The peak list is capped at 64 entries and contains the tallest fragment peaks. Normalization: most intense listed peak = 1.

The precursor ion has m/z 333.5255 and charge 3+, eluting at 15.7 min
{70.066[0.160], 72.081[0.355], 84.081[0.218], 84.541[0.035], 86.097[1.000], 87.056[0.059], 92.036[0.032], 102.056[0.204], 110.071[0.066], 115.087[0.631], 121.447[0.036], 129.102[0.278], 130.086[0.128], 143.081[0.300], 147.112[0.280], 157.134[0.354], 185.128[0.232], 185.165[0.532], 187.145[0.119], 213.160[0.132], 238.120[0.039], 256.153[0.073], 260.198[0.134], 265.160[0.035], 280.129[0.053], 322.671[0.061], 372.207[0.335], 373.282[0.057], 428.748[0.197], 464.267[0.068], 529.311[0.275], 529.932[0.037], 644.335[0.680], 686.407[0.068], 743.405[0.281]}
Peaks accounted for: 70.066 immonium P, 72.081 immonium V, 84.081 immonium K-NH3, 86.097 immonium L/I, 102.056 immonium E, 115.087 a2, 129.102 y1-H2O, 130.086 y1-NH3, 143.081 b2, 147.112 y1, 157.134 int. AL-CO, 185.128 int. AL, 185.165 int. LV-CO, 213.160 int. LV, 256.153 y4-H2O++, 265.160 y4++, 322.671 y5++, 372.207 y6++, 428.748 y7++, 464.267 y8++, 529.311 y4, 644.335 y5, 743.405 y6
Ranking:
- AALVDERPK (secure)
Modifications: none
Calculated monoisotopic mass: 997.5556 Da
Mass error: -1.0 ppm
Bond coverage: 6 of 8
Species: Psylliodes chrysocephalus
Precursor neutral mass: 997.555 Da
Order not shown by the fragments: E6-P8

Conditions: Sample origin: Psylliodes chrysocephalus. Whole bodies of four females pooled, urea/thiourea extraction, chloroform/methanol precipitation, trypsin digestion in RapiGest, C18 StageTip cleanup; nano-LC reversed phase on Q Exactive HF, data-dependent top-10 HCD, label-free quantification in MaxQuant. Sample conditions: material: whole body, adult females (pool of 4). The proteins were cleaved with trypsin. Precursor fragmentation: HCD.